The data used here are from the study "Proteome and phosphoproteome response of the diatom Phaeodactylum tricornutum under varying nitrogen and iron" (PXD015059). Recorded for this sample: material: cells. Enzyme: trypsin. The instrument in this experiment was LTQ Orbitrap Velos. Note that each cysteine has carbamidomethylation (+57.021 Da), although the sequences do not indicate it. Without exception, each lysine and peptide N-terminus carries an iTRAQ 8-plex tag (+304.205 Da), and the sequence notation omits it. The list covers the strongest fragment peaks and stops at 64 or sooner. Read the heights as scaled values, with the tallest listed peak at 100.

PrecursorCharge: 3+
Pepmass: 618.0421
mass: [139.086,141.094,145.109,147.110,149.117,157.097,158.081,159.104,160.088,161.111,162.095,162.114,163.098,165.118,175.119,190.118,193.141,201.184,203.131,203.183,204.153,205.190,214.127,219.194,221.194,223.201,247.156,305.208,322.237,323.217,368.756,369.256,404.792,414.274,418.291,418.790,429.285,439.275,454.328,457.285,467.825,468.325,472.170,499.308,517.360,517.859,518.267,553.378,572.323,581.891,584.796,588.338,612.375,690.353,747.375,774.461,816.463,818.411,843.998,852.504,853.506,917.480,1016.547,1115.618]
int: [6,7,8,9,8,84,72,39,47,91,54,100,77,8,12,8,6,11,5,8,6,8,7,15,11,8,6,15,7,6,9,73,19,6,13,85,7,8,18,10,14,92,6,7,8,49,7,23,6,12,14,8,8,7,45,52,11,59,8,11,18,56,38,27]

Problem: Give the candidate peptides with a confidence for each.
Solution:
* KVVVAGATGQTGR, 0.99

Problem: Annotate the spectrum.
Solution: 175.119 y_1+; 369.256 b_1++; 418.790 b_2++; 468.325 b_3++; 517.859 b_4++; 518.267 y_5+; 553.378 b_5++; 581.891 b_6++; 612.375 prec-NH3+++; 690.353 y_7+; 747.375 y_8+; 818.411 y_9+; 917.480 y_10+; 1016.547 y_11+; 1115.618 y_12+

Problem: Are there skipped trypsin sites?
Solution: The number of missed sites is 1: after K1.

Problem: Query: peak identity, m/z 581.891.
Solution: The ion b_6++ accounts for m/z 581.891: the first 6 residues (KVVVAG), charge 2+.

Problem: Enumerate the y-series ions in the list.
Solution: y1, y5, y7, y8, y9, y10, y11 and y12.